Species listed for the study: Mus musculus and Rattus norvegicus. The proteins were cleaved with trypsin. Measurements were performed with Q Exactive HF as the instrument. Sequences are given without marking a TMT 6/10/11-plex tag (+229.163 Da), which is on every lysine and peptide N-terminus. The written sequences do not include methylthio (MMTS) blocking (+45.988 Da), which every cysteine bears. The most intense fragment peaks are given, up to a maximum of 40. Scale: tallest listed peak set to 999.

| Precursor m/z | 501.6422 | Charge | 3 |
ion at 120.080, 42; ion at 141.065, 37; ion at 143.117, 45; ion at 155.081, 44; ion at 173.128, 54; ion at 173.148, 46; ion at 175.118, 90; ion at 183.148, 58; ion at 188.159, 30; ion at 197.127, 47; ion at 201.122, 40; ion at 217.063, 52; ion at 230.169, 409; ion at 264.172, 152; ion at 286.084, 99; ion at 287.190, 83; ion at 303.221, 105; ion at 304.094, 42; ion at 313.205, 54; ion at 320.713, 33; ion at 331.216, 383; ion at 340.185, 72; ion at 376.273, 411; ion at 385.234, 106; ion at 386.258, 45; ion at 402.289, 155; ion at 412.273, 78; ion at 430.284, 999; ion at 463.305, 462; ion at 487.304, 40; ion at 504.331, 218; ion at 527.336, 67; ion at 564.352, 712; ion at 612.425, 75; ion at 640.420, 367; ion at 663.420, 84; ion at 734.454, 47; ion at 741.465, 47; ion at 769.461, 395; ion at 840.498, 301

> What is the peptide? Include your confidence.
{"TVPIEAVTSK": "confident"}

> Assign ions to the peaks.
173.128 -> int VT-CO | 197.127 -> int VP | 201.122 -> int VT | 230.169 -> cleaved tag | 303.221 -> a1 | 331.216 -> b1 | 340.185 -> int PIE | 376.273 -> y1 | 402.289 -> a2 | 412.273 -> b2-H2O | 430.284 -> b2 | 463.305 -> y2 | 527.336 -> b3 | 564.352 -> y3 | 612.425 -> a4 | 640.420 -> b4 | 663.420 -> y4 | 734.454 -> y5 | 741.465 -> a5 | 769.461 -> b5 | 840.498 -> b6